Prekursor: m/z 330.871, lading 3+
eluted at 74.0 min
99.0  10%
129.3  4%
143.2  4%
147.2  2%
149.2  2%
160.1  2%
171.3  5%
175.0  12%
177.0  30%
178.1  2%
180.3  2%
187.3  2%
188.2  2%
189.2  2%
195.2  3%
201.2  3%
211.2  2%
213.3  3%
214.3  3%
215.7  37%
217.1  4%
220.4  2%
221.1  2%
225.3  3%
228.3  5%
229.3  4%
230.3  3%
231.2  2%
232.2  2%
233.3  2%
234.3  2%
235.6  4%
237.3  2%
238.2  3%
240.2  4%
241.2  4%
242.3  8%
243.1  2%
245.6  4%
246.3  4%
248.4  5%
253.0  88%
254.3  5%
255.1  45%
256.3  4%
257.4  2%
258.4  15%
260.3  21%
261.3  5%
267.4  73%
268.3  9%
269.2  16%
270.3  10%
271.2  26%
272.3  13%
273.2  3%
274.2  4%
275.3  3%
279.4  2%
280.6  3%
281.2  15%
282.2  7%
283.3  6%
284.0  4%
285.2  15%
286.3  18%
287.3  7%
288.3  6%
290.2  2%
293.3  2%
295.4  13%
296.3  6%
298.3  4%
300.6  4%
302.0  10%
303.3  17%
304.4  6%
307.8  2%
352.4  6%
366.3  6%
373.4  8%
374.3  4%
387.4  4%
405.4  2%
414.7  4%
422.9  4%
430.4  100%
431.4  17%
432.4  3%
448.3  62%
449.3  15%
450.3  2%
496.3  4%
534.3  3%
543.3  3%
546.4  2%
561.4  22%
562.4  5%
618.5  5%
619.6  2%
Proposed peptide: KFDGIGLIK (almost certain)
PTMs: none
Matched intensity: 33%
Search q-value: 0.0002
Protein: GH20802p (Dmel\CG2233, Q9W3L4)
Organism: Drosophila melanogaster
Order not shown by the fragments: K1-G4
Peaks accounted for: 147.2 [y1]; 215.7 [y4 2+]; 242.3 [y2-H2O]; 260.3 [y2]; 281.2 [b5 2+]; 373.4 [y3]; 430.4 [y4]; 431.4 [y4 isotope]; 448.3 [b4]; 449.3 [b4 isotope]; 561.4 [b5]; 562.4 [b5 isotope]; 618.5 [b6]; 619.6 [b6 isotope]

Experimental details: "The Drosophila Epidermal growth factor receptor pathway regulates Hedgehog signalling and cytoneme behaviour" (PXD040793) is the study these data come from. The specimen is from Drosophila melanogaster. The sample: material: whole larvae; genotype: act-Gal4, Gal80ts > UAS-Ihog-RFP; treatment: RFP-Trap pull-down of Ihog-RFP; time: 18 h transgene expression; extract: RFP-Trap immunoprecipitate. Peptides were produced with trypsin as the protease. MS2 spectra: CID, acquired on LTQ Orbitrap Velos. Fragment tolerance: 0.5 m/z.